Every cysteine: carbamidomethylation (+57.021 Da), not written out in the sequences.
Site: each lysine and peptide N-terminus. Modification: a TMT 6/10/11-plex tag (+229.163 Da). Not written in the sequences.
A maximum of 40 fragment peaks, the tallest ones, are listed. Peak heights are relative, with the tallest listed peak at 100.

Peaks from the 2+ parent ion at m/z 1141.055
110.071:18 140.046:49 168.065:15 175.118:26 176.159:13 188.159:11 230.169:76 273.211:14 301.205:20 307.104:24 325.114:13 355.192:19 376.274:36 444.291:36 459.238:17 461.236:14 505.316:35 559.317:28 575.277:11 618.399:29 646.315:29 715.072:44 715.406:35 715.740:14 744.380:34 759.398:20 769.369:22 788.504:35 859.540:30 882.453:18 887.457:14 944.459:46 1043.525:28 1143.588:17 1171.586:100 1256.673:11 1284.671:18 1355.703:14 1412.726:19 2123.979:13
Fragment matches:
ion	m/z
y1	175.118
intact tag	230.169
a1	273.211
b1	301.205
y4	444.291
b2	461.236
y5	559.317
b4	575.277
b5	646.315
b6	759.398
b7	887.457
Leading candidate: ACGGAIQTSVNSMTDDVLGR
Confidence in the match: 90%
PTMs: only the fixed ones; Calculated mass: 2280.1041 Da; Intensity explained: 27%; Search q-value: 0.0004; Source protein: T-complex protein 1 subunit eta (NEMVEDRAFT_v1g238513, A7RIF0); Residues: 324-343; Precursor neutral mass: 2280.095 Da; Stretches of unproven order: T8-D15, V17-G19

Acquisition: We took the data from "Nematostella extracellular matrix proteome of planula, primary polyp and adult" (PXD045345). Species sampled: Nematostella vectensis. Recorded for this sample: material: decellularized mesoglea (extracellular matrix). The peptides come from proteins digested with trypsin. Spectrometer: Q Exactive.